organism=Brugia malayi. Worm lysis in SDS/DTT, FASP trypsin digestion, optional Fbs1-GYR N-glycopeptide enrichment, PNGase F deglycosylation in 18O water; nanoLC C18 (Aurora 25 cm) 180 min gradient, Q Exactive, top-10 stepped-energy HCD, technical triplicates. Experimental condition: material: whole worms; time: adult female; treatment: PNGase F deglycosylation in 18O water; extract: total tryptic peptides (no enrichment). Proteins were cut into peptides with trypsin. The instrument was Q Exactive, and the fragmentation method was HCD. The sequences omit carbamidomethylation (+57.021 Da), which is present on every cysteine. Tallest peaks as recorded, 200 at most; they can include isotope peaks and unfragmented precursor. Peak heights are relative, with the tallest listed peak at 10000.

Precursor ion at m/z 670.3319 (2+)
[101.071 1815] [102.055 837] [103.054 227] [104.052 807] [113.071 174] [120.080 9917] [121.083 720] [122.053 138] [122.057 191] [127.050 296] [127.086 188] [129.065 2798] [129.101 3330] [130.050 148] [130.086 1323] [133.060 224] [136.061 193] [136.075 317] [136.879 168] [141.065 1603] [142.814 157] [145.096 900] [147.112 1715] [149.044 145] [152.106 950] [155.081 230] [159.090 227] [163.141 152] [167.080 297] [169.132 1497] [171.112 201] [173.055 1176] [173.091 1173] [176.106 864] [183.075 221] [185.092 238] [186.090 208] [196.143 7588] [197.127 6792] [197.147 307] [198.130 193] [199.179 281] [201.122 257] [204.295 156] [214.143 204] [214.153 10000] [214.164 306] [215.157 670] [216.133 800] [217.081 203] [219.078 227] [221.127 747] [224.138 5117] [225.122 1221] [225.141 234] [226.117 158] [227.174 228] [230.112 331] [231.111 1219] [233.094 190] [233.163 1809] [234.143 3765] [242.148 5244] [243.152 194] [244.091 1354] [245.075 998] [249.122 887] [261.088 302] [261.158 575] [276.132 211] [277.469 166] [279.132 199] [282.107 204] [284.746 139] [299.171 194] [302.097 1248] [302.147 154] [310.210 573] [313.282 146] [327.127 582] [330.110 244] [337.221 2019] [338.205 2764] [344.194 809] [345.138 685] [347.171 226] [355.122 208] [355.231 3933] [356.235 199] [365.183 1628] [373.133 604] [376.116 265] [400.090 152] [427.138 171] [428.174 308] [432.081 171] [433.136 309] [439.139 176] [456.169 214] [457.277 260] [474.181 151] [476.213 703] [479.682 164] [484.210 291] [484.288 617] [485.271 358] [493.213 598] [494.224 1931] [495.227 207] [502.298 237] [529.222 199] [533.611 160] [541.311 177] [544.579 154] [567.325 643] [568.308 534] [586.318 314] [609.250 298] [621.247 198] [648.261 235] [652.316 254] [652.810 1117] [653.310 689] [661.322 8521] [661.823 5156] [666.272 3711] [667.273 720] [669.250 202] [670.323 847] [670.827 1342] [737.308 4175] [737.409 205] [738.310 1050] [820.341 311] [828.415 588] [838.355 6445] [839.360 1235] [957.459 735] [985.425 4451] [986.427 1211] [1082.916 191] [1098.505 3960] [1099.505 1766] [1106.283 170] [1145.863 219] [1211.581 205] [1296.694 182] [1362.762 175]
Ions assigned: y1 +K at 147.112, y2 +S at 234.143, y3 +M at 365.183, y4 +E at 494.224, y5 +D at 609.250, y6 +G at 666.272, y7 +A at 737.308, y8 +T at 838.355, y9 +F at 985.425, y9^2 at 493.213, y10 +L at 1098.505, y11 +L at 1211.581, b2 +QL at 242.148, b3 +L at 355.231, b4 +F at 502.298, y1-H2O at 129.101, y1-NH3 at 130.086, y2-H2O at 216.133, y3-H2O at 347.171, y4-H2O at 476.213, y6-H2O at 648.261, y8-H2O at 820.341, y9-H2O^2 at 484.210, b2-H2O at 224.138, b2-NH3 at 225.122, b3-H2O at 337.221, b3-NH3 at 338.205, b4-H2O at 484.288, b4-NH3 at 485.271, b5-NH3 at 586.318, b8-H2O at 828.415, b9-H2O at 957.459, a1 at 101.071, a2 at 214.153, p-H2O^2 at 661.322, p^2 at 670.323, internal-AG at 129.065, internal-TA-CO at 145.096, internal-TA-H2O at 155.081, internal-GD at 173.055, internal-TA at 173.091, internal-LL-CO at 199.179, internal-DE-CO at 217.081, internal-MS at 219.078, internal-FT-CO at 221.127, internal-LL at 227.174, internal-TAG at 230.112, internal-FT-H2O at 231.111, internal-EM-CO at 233.094, internal-LF-CO at 233.163, internal-AGD at 244.091, internal-DE at 245.075, internal-FT at 249.122, internal-EM at 261.088, internal-LF at 261.158, internal-GDE at 302.097, internal-TAGD at 345.138, internal-AGDE at 373.133, internal-DEM at 376.116, internal-GDEM at 433.136, imm. E at 102.055, imm. M at 104.052, imm. F at 120.080, imm. F 13C at 121.083, a2 13C at 215.157, b2-H2O 13C at 225.141, b2 13C at 243.152, b3 13C at 356.235, y4 13C at 495.227, p-H2O^2 13C at 661.823, y6 13C at 667.273, p^2 13C at 670.827, y7 13C at 738.310, y8 13C at 839.360, y9 13C at 986.427, y10 13C at 1099.505
Best hit: QLLFTAGDEMSK - confident, 99%
Matched intensity: 78% | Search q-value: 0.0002 | Species: Brugia malayi | Observed mass: 1338.649 Da